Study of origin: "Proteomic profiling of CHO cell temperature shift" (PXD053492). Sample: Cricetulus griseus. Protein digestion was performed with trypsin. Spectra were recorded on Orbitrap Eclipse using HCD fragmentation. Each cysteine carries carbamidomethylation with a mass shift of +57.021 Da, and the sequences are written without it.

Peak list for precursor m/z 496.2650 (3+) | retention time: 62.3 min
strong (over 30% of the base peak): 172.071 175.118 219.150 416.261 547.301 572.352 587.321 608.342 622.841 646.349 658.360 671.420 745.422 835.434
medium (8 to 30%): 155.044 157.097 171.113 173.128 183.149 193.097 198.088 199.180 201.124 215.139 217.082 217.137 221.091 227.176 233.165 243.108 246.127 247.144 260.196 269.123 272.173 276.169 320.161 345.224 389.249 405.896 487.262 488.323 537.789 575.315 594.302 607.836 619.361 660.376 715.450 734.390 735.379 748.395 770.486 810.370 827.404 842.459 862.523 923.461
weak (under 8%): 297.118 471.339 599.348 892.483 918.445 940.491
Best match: GNAAVREELMAAVR (very high)
Chemical formula: C61H107N21O20S
Calculated monoisotopic mass: 1485.7722 Da
Precursor error: +0.7 ppm
Matched intensity: 36%
From protein: 26S proteasome non-ATPase regulatory subunit 6 (Psmd6, G3HIS0)
Precursor neutral mass: 1485.773 Da
Stretches of unproven order: G1-N2, R6-E8, A12-V13
Annotation: y1 175.118, y3 345.224, y4 416.261, y5 547.301, y9++ 537.789, y10++ 587.321, y11++ 622.841, y12++ 658.360, b2 172.071, b3 243.108, b8 827.404, b9 940.491, b2-NH3 155.044, b4-NH3 297.118, b8-NH3 810.370, b9-NH3 923.461
Looks chimeric with: VFVATDAIR (2+, m/z 496.28): b2 247.144, y5 575.315, y6 646.349, y7 745.422, y8 892.483